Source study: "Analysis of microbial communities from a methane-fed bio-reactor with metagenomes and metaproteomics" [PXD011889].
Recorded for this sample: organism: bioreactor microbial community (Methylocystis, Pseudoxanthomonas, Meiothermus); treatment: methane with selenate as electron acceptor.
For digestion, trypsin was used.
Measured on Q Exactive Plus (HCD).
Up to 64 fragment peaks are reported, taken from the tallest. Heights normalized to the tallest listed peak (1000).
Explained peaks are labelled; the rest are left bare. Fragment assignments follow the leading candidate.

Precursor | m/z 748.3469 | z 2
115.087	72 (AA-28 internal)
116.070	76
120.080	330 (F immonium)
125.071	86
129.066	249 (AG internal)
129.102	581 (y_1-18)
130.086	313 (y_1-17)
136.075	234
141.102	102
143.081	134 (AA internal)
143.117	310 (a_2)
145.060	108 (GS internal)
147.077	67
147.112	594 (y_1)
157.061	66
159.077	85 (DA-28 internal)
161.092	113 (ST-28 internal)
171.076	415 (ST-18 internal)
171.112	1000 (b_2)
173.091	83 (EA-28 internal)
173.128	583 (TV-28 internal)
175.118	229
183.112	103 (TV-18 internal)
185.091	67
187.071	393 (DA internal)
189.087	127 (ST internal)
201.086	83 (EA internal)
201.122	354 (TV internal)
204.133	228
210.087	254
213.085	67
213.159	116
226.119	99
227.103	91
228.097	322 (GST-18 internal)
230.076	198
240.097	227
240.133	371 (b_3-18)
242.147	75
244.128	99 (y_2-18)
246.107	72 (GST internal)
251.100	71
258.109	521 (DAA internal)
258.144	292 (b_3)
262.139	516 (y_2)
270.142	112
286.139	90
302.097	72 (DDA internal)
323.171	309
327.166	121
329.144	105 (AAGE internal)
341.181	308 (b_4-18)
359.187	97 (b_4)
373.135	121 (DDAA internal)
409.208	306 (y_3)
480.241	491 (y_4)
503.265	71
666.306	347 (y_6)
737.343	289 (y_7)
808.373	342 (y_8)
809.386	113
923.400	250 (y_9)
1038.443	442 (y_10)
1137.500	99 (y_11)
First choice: LGSTVDDAAGEAFDK
Confidence: confident
Modifications: none
Precursor error: -3.1 ppm
Cleavages seen: 12 of 14
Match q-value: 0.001
Observed mass: 1494.679 Da
Order taken from the database: L1-G2, G10-E11